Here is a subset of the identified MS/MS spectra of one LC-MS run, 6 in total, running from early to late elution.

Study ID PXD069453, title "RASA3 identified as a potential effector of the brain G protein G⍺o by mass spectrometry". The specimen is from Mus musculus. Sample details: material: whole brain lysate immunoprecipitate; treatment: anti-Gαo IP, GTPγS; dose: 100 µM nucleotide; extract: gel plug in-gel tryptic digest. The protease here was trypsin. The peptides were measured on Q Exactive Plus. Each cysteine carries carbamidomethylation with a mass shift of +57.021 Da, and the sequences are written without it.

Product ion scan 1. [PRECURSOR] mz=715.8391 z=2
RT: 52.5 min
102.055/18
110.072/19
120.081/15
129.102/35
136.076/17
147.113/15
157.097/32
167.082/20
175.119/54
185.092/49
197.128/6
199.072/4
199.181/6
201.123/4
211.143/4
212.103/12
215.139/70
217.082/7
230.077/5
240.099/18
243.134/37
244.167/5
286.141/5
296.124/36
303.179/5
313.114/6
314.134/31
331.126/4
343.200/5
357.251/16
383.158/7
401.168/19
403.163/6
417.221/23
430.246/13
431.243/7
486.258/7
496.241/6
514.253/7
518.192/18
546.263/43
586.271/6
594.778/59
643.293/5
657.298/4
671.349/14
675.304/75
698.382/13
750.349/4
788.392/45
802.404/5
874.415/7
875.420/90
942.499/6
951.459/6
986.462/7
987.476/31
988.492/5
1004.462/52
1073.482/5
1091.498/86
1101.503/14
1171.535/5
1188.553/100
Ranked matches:
- LEPSESLEENQR	0.99
Bonds covered: 10 of 11; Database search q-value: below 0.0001; From protein: Neurofibromin (Nf1, Q04690); Measured neutral mass: 1429.664 Da; Order taken from the database: L1-E2
Matched peaks: y(1) 175.119; y(2) 303.179; y(3) 417.221; y(4) 546.263; y(5) 675.304; y(6) 788.392; y(7) 875.420; y(8) 1004.462; y(9) 1091.498; y(10) 1188.553; y(10)^2 594.778; b(2) 243.134; b(6) 643.293; y(5)-18 657.298; y(8)-18 986.462; y(9)-18 1073.482; y(10)-17 1171.535; y(10)-17^2 586.271; a(2) 215.139; internal PS-28 157.097; internal PS-18 167.082; internal PS 185.092; internal SE-18 199.072; internal SL 201.123; internal SE 217.082; internal EPS-18 296.124; internal EPS 314.134; internal PSES 401.168; internal PSESL 514.253; Imm-E 102.055

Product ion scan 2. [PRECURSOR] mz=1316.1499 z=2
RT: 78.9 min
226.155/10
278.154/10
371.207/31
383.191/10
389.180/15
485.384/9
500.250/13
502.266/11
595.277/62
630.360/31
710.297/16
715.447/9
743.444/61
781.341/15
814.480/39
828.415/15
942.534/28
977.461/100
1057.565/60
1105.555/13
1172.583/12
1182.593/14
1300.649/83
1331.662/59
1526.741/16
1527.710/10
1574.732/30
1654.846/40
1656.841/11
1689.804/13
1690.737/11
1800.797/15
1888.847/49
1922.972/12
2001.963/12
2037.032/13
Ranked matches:
- KPYQLIAQDNEPEKPVADSETKM	0.99
Bonds covered: 13 of 22; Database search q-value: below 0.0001; From protein: Excitatory amino acid transporter 1 (Slc1a3, P56564); Measured neutral mass: 2630.285 Da; Order taken from the database: K1-P2, Y3-L5, N10-E11, P12-E13, P15-V16, S19-T21, K22-M23
Matched peaks: y(2) 278.154; y(5) 595.277; y(6) 710.297; y(7) 781.341; y(9) 977.461; y(10) 1105.555; y(12) 1331.662; y(14) 1574.732; y(17) 1888.847; y(18) 2001.963; b(2) 226.155; b(5) 630.360; b(6) 743.444; b(7) 814.480; b(8) 942.534; b(9) 1057.565; b(11) 1300.649; b(13) 1526.741; b(14) 1654.846; b(18) 2037.032; y(16)-17 1800.797; b(3)-18 371.207; b(4)-17 500.250; a(6) 715.447; internal PVAD 383.191; internal PYQ 389.180; internal PYQL 502.266

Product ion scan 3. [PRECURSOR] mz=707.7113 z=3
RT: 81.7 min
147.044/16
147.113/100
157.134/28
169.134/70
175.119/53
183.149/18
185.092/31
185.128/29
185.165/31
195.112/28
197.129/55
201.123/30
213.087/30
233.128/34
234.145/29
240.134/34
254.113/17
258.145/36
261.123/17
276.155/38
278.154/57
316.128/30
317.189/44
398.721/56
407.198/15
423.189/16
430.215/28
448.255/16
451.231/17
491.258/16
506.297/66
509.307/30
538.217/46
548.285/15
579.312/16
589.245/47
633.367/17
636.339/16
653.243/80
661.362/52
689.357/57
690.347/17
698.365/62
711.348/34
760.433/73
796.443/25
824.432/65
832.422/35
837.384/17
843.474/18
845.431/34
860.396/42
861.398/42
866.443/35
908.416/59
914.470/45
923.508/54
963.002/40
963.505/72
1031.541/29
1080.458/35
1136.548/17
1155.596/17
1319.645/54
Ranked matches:
- VPPPPVSKPSFSQHSLASMK	0.90
Bonds covered: 7 of 19; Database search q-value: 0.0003; From protein: Rho GTPase-activating protein 21 (Arhgap21, Q6DFV3); Measured neutral mass: 2120.112 Da; Order taken from the database: V1-P2, P4-K8, P9-S12, Q13-H14, S15-S18
Matched peaks: y(1) 147.113; y(2) 278.154; y(6) 636.339; y(8)^2 451.231; y(12) 1319.645; y(17)^2 914.470; y(18)^2 963.002; b(2) 197.129; a(2) 169.134; y(18)^2 isotope 963.505

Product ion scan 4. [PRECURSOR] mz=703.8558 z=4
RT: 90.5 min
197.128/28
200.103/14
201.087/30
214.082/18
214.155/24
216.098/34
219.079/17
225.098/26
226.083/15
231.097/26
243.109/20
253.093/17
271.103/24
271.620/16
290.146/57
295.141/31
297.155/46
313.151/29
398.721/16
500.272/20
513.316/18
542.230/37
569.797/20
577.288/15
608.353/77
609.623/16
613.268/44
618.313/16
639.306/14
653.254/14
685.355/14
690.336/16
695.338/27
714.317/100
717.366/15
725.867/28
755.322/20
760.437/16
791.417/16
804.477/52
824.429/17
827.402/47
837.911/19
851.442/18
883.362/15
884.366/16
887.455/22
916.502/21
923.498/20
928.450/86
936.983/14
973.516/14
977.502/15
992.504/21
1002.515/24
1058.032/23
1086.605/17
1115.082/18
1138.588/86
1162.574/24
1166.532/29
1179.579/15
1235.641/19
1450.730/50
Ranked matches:
- GSSGPAQINQVVSHPSQPLTITAHDDR	0.90
Bonds covered: 12 of 26; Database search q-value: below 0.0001; From protein: Striatin-4 (Strn4, P58404); Measured neutral mass: 2811.394 Da; Order taken from the database: G1-I8, N9-Q10, S13-H14, P15-Q17, P18-L19, H24-D25, D26-R27
Matched peaks: y(2) 290.146; y(4) 542.230; y(4)^2 271.620; y(5) 613.268; y(6) 714.317; y(7) 827.402; y(8) 928.450; y(10)^2 569.797; y(13) 1450.730; y(13)^2 725.867; y(16)^2 887.455; y(17)^2 936.983; y(19)^2 1058.032; b(12) 1138.588; b(17)^2 837.911; y(18)-17^2 992.504; b(3)-18 214.082; b(4)-18 271.103; internal AQ 200.103; internal SQ 216.098; internal SH 225.098; internal NQ 243.109; internal HD 253.093; internal PSQ-18 295.141; internal PAQ 297.155; internal PSQ 313.151

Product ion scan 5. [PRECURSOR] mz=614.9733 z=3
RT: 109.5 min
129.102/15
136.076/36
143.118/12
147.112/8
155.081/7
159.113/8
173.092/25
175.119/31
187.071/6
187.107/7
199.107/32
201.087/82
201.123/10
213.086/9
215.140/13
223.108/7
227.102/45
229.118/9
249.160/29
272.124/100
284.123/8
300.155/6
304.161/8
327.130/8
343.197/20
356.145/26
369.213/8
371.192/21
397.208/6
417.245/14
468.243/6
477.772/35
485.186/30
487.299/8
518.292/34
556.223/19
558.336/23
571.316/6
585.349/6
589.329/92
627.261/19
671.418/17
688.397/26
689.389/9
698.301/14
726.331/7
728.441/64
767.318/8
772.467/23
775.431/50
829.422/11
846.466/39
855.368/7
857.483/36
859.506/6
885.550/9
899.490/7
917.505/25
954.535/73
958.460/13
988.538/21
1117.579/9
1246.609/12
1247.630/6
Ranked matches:
- AEAVPEEEAAASVATLER	0.99
Bonds covered: 15 of 17; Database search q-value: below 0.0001; From protein: Neurabin-2 (Ppp1r9b, Q6R891); Measured neutral mass: 1841.898 Da; Order taken from the database: A1-E2
Matched peaks: y(1) 175.119; y(2) 304.161; y(3) 417.245; y(4) 518.292; y(5) 589.329; y(6) 688.397; y(7) 775.431; y(8) 846.466; y(9) 917.505; y(10) 988.538; y(11) 1117.579; b(2) 201.087; b(3) 272.124; b(4) 371.192; b(5) 468.243; b(7) 726.331; b(8) 855.368; y(5)-18 571.316; y(9)-18 899.490; a(2) 173.092; a(4) 343.197; internal SV-28 159.113; internal SV 187.107; internal PE-28 199.107; internal TL 215.140; internal PE 227.102; internal EAV 300.155; internal PEE 356.145; internal EAVP 397.208; internal PEEE 485.186; internal PEEEA 556.223; internal PEEEAA 627.261

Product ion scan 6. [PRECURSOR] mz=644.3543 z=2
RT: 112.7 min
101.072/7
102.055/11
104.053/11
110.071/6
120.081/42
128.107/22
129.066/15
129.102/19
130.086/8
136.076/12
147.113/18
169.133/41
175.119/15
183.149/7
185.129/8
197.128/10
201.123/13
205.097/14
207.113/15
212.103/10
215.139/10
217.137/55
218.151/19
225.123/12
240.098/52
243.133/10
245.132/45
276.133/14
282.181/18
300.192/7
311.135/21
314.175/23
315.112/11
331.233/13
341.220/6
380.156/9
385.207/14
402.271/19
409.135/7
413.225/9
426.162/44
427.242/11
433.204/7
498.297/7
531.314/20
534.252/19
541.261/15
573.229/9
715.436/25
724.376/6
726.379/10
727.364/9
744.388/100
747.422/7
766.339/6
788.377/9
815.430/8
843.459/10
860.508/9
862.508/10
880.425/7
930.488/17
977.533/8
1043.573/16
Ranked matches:
- LMLSVPLTNDGK	0.99
Bonds covered: 7 of 11; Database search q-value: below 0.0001; From protein: DCC-interacting protein 13-beta (Appl2, Q8K3G9); Measured neutral mass: 1286.694 Da; Order taken from the database: L1-M2, P6-L7, N9-G11
Matched peaks: y(1) 147.113; y(4) 433.204; y(5) 534.252; y(7) 744.388; y(8) 843.459; y(9) 930.488; y(10) 1043.573; b(2) 245.132; y(1)-18 129.102; y(1)-17 130.086; y(7)-18 726.379; y(7)-17 727.364; y(8)-18^2 413.225; b(4)-18 427.242; a(2) 217.137; internal LSV-18 282.181; internal LSV 300.192; internal PLTND 541.261; Imm-M 104.053